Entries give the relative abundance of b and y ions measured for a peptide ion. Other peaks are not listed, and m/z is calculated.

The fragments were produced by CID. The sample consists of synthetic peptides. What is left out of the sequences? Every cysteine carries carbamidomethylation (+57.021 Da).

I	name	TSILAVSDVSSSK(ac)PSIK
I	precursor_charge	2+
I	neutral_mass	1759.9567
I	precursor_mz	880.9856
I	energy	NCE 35
#m/e|norm. int. [%]|label
302.171|1|b3
347.229|3|y3
415.255|2|b4
444.282|100|y4
486.292|4|b5
585.361|11|b6
614.387|36|y5
638.343|2|y12 2+
672.393|5|b7
673.862|1|y13 2+
701.419|24|y6
730.404|5|y14 2+
751.391|3|b15 2+
786.946|2|y15 2+
787.420|14|b8
788.451|43|y7
807.933|2|b16 2+
830.462|1|y16 2+
875.483|12|y8
886.488|6|b9
973.520|22|b10
974.552|20|y9
1060.552|6|b11
1089.579|23|y10
1147.584|9|b12
1176.611|55|y11
1275.679|21|y12
1317.690|54|b13
1346.716|11|y13
1414.742|2|b14
1501.774|1|b15
1614.859|12|b16

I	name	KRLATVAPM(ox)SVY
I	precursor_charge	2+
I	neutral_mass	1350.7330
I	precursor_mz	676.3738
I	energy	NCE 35
#m/e|norm. int. [%]|label
285.203|1|b2
469.325|4|b4
492.787|6|b9 2+
536.303|17|b10 2+
570.372|2|b5
585.837|100|b11 2+
612.270|35|y5
669.441|12|b6
683.307|2|y6
740.478|57|b7
782.375|1|y7
837.531|3|b8
984.566|4|b9
1071.598|1|b10
1170.666|1|b11
1223.645|2|y11

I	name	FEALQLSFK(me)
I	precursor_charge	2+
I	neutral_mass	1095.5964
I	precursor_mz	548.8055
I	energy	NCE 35
#m/e|norm. int. [%]|label
161.128|2|y1
277.118|42|b2
308.197|18|y2
348.155|19|b3
395.229|14|y3
410.750|4|y7 2+
461.239|9|b4
475.271|1|y8 2+
508.313|18|y4
589.298|6|b5
636.372|27|y5
702.382|5|b6
749.456|21|y6
789.414|11|b7
820.493|100|y7
936.483|9|b8
949.535|4|y8

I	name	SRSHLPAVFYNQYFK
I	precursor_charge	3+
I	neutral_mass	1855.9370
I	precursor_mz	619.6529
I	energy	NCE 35
#m/e|norm. int. [%]|label
244.140|5|b2
291.161|8|b5 2+
294.181|6|y2
339.688|13|b6 2+
375.206|45|b7 2+
424.741|68|b8 2+
431.708|4|y6 2+
457.245|6|y3
468.231|20|b4
498.275|50|b9 2+
505.243|17|y7 2+
554.777|8|y8 2+
579.806|20|b10 2+
581.315|100|b5
585.303|8|y4
590.295|1|y9 2+
636.828|5|b11 2+
638.822|92|y10 2+
695.364|10|y11 2+
699.346|26|y5
700.857|16|b12 2+
749.405|10|b7
763.893|2|y12 2+
782.389|15|b13 2+
807.409|3|y13 2+
848.474|18|b8
855.923|12|b14 2+
862.409|45|y6
995.542|7|b9
1009.478|47|y7
1108.546|12|y8
1179.583|3|y9
1276.636|6|y10